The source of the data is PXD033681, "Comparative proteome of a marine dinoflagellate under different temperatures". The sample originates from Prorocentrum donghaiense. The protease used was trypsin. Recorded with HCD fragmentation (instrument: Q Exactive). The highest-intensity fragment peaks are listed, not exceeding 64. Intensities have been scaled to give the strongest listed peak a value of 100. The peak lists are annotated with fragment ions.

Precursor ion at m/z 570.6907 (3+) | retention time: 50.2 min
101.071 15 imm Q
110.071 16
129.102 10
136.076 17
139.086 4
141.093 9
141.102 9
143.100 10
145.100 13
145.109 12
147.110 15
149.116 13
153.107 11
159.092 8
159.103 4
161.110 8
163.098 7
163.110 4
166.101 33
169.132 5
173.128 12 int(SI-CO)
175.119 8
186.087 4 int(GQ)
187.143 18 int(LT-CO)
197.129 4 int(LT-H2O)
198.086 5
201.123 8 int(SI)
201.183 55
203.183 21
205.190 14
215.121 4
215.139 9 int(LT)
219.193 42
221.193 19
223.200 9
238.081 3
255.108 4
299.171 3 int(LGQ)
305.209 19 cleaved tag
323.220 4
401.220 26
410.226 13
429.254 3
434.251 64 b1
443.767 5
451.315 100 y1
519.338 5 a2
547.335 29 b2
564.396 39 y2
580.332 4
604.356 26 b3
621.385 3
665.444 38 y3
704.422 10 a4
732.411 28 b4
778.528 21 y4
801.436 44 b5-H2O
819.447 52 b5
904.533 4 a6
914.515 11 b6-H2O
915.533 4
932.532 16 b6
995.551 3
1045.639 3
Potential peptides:
1) [iTRAQ8plex]-ELGQSILTLK[iTRAQ8plex] | 0.99
Chemical formula: C63[13C]14H136N18[15N]2O22; Share of listed intensity explained: 56%; Bond coverage: 9 of 9; Neutral mass: 1709.050 Da; Stretches of unproven order: none